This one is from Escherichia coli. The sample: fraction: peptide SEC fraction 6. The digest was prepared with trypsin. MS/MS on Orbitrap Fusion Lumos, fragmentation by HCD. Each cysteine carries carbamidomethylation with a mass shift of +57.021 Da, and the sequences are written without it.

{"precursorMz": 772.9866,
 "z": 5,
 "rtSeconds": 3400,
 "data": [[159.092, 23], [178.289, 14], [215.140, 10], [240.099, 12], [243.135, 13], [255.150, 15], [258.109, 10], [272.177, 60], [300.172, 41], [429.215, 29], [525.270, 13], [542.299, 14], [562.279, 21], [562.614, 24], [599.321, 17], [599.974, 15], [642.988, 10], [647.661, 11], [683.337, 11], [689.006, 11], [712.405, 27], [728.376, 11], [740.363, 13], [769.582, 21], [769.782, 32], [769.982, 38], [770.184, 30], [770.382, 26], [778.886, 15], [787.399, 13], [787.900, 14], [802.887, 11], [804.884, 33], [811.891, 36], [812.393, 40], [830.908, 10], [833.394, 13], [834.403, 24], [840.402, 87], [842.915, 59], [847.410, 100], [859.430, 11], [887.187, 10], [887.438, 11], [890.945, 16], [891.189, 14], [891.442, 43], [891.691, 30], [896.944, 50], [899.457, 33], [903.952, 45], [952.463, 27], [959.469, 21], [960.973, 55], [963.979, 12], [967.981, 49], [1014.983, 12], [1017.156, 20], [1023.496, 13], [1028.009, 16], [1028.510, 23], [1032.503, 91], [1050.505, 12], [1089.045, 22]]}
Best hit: no peptide assigned